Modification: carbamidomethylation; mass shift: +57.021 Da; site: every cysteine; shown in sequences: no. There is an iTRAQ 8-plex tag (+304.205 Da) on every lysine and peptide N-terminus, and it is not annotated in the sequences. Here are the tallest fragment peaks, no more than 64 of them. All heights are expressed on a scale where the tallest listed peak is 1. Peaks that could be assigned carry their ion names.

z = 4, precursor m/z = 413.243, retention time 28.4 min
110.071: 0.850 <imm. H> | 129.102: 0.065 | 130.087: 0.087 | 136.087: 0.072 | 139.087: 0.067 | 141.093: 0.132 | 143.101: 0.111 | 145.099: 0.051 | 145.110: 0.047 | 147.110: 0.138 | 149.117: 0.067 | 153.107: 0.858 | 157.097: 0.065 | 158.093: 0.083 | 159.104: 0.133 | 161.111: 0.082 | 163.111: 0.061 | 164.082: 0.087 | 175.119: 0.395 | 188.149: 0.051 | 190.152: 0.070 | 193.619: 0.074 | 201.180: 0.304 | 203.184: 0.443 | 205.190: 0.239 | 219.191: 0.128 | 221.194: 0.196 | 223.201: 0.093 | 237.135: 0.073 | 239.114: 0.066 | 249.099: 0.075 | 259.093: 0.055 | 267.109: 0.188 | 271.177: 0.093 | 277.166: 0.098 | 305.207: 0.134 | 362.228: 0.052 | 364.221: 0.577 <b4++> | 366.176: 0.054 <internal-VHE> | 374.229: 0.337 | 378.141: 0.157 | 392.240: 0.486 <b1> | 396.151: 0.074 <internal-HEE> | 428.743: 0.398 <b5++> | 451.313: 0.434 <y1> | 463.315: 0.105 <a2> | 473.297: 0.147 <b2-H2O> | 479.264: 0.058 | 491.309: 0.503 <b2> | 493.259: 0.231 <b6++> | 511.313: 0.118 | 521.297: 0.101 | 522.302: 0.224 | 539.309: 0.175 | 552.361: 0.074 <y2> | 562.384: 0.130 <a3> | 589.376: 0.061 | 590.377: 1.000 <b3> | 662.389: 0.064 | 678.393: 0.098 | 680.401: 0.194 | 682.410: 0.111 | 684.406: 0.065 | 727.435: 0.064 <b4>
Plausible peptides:
1. SVVHEEITK, probability 99%
Mods: only the fixed ones
Order not fixed by the main ion series: none

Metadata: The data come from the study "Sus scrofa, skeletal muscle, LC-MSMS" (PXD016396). Source species: Sus scrofa domesticus. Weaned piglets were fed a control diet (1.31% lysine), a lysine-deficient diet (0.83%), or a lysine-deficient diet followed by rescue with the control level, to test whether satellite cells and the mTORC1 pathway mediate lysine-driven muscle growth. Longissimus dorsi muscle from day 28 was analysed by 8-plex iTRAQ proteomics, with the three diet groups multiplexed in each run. Experimental condition: run type: fraction series; strain: Duroc x Landrace x Large White crossbred; material: longissimus dorsi skeletal muscle; multiplexed diets: control (1.31% lysine), lysine deficiency (0.83% lysine), lysine rescue, pooled reference; fraction: 8. Proteolytic enzyme: trypsin. Recorded with HCD fragmentation (instrument: Orbitrap Fusion).